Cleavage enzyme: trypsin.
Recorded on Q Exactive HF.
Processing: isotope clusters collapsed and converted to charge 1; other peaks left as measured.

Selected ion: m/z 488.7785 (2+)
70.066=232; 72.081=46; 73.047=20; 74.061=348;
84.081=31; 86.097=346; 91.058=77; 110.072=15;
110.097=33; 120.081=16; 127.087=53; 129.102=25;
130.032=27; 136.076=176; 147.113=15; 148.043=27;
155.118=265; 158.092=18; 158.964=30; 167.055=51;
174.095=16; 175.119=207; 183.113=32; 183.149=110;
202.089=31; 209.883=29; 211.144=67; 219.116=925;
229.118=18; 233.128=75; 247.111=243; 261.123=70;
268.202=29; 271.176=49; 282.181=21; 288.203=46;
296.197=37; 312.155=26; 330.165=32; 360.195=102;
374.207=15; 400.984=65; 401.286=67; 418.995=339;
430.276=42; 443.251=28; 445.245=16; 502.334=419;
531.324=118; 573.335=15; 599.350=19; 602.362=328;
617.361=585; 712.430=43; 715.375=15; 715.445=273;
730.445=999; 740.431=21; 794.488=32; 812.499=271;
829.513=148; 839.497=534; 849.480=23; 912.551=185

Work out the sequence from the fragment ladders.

For the precursor at m/z 488.7785 in charge state 2+, the neutral mass is 975.542 Da.

The y ladder begins at 19.018 (water plus a proton) and is read from the C-terminus:
y1 175.119: +156.101 = R
y2 288.203: +113.084 = L/I
y3 401.286: +113.083 = L/I
y4 502.334: +101.048 = T
y5 617.361: +115.027 = D
y6 730.445: +113.084 = L/I
y7 829.513: +99.068 = V
From the last y ion to the whole peptide (MH+): 147.04 = M(+15.99)

b ladder, read from the N-terminal end, beginning with a proton (1.007):
b2 247.111: +246.104 = possibly M(+15.99) + V
b3 360.195: +113.084 = L/I

The peptide matched here is M[+15.9949]VIDTIIR; its mass is calculated as 975.542 Da. Note that the steps do not separate L from I.

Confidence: very high, 99%
Peaks accounted for:
ion	m/z
y1	175.119
y2	288.203
y3	401.286
y4	502.334
y5	617.361
y6	730.445
y7	829.513
b2	247.111
b3	360.195
y1-NH3	158.092
y2-NH3	271.176
y5-H2O	599.350
y6-H2O	712.430
b2-CH4SO	183.113
b3-CH4SO	296.197
a2	219.116
internal-ID	229.118
internal-IDT-H2O	312.155
internal-IDT	330.165
internal-IDTI	443.251
imm(V)	72.081
imm(T)	74.061
imm(L/I)	86.097